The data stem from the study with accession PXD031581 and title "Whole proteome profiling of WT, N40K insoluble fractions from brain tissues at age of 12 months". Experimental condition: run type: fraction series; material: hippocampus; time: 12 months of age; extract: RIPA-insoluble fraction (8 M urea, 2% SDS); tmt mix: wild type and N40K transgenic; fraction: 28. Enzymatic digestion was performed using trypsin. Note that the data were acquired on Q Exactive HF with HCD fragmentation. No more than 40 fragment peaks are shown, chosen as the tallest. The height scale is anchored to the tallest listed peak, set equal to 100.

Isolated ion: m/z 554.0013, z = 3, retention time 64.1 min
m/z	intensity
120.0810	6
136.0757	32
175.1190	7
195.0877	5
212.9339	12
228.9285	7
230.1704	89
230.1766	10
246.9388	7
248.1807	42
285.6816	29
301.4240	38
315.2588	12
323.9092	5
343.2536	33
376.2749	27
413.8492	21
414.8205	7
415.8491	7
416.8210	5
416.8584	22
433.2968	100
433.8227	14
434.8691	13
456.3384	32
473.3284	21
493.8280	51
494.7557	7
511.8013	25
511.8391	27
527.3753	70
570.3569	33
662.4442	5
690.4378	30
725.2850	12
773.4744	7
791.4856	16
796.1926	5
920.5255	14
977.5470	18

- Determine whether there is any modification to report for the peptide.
  Yes. Mods: a TMT 6/10/11-plex tag on the N-terminus and a TMT 6/10/11-plex tag on K11.

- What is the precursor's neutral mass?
  Computed: 1658.982 Da. Method: (m/z − 1.00728) × 3.

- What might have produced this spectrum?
  (tmt)-ILAYTEGLHGK(tmt)
Estimated probability: 0.99

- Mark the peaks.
  433.30 → y2
230.17 → intact tag
527.38 → b3
343.25 → b1
570.36 → y3
136.08 → immonium Y
456.34 → b2
690.44 → b4
285.68 → y3++
376.27 → y1
977.55 → b7
791.49 → b5
920.53 → b6
315.26 → a1
773.47 → b5-H2O
195.09 → int HG
662.44 → a4

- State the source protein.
  Lipopolysaccharide-responsive and beige-like anchor protein (Lrba, Q9ESE1), residues 2115 to 2125.

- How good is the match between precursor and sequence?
  Computed m/z 553.9993, giving +3.6 ppm error.